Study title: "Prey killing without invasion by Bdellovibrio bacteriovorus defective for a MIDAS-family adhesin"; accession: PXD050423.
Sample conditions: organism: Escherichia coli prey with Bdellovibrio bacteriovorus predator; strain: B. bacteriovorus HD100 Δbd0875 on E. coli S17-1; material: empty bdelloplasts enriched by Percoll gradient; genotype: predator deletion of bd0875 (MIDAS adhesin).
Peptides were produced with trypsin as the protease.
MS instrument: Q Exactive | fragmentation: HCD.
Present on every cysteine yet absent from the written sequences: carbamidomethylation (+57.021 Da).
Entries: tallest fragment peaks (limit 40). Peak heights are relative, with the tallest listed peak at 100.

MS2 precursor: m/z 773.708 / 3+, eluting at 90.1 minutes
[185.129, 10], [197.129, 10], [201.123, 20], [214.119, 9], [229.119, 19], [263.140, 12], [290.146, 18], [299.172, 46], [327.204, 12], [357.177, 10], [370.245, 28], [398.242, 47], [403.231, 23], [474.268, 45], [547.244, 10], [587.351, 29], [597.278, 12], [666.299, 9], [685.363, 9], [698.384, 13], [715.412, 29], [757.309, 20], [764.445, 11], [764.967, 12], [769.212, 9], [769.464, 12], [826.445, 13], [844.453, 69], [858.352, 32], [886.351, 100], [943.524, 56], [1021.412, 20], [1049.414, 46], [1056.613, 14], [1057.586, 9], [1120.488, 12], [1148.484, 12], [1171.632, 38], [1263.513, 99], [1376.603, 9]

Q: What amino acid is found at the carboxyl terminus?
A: Arginine (R).

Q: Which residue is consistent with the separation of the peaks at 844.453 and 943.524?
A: gap=99.071; residue=valine (V); residue mass=99.068

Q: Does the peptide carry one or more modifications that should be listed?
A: No modification to report.

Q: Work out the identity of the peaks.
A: y2 +DR at 290.146; y3 +I at 403.231; y4 +A at 474.268; y5 +L at 587.351; y6 +Q at 715.412; y7 +E at 844.453; y8 +V at 943.524; y9 +I at 1056.613; y10 +D at 1171.632; b5 at 597.278; b6 +C at 757.309; b7 +E at 886.351; b8 +Y at 1049.414; b9 +V at 1148.484; b10 +D at 1263.513; b11 +I at 1376.603; y6-NH3 at 698.384; y7-H2O at 826.445; a7 at 858.352; a9 at 1120.488; int(LA) at 185.129; int(DI-CO) at 201.123; int(DI) at 229.119; int(YV) at 263.140; int(VEQ) at 357.177

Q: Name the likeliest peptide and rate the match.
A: RYYGGCEYVDIVEQLAIDR (near certain, 99%)

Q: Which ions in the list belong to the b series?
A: b5, b6, b7, b8, b9, b10 and b11.

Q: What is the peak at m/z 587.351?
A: Ion y5 is the peak at m/z 587.351: the last 5 residues (LAIDR), charge 1+.